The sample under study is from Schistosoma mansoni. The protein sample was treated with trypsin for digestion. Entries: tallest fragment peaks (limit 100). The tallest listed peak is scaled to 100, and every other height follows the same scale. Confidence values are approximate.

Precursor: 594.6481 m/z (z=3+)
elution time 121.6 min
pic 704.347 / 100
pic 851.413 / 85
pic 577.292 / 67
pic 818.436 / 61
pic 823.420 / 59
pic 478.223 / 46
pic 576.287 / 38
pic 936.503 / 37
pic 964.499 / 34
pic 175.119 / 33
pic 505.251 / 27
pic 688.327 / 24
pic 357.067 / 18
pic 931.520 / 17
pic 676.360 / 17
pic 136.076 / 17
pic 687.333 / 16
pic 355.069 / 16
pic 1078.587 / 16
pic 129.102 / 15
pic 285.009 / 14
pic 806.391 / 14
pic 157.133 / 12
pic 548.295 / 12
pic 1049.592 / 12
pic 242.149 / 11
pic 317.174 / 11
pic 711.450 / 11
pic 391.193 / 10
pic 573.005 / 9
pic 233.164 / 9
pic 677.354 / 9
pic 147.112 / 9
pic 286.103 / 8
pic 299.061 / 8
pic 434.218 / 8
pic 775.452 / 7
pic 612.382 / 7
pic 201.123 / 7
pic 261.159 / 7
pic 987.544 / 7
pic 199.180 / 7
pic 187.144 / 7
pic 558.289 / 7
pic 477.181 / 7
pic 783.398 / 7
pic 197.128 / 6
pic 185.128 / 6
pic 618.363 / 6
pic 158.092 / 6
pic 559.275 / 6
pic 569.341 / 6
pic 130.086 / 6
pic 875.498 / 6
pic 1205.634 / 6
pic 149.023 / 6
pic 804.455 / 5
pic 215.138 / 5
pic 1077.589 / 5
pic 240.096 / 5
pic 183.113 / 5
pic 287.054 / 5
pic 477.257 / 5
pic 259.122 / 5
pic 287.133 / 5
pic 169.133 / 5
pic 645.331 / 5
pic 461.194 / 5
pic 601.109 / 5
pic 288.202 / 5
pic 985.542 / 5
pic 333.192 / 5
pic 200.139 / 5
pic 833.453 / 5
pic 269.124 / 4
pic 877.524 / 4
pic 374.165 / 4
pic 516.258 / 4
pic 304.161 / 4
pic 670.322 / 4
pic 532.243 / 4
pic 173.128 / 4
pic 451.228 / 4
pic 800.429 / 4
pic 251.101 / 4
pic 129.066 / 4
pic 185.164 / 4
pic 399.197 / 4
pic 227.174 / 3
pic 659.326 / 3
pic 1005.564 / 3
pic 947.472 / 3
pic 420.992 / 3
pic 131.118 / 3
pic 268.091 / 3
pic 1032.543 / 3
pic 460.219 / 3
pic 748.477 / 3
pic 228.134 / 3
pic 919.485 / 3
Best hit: RYNAAQFLLQVSSER
Probability correct: 99%
Lower-ranked matches: none
Mods: none; Formula: C78H124N24O24; Calculated mass: 1780.9220 Da; Bonds covered: 12 of 14; Source protein: Putative gelsolin (A0A3Q0KUI2); Protein positions: 218-232; Organism: Schistosoma mansoni; Measured neutral mass: 1780.922 Da; Stretches of unproven order: R1-N3
Ion assignments:
imm. Y	136.076
y1-17	158.092
y1	175.119
int(LL-28)	199.180
int(QV-28)	200.139
int(LL)	227.174
int(QV)	228.134
int(FL-28)	233.164
int(LQ)	242.149
int(FL)	261.159
y2-17	287.133
y2	304.161
y3-17	374.165
y3	391.193
b3	434.218
y4-17	461.194
a4	477.257
y4	478.223
b4	505.251
a5	548.295
b5	576.287
y5	577.292
y6-17	688.327
b6	704.347
y7-18	800.429
y7	818.436
a7	823.420
b7	851.413
y8	931.520
a8	936.503
b8-17	947.472
b8	964.499
a9	1049.592
b9	1077.589
y9	1078.587
b10	1205.634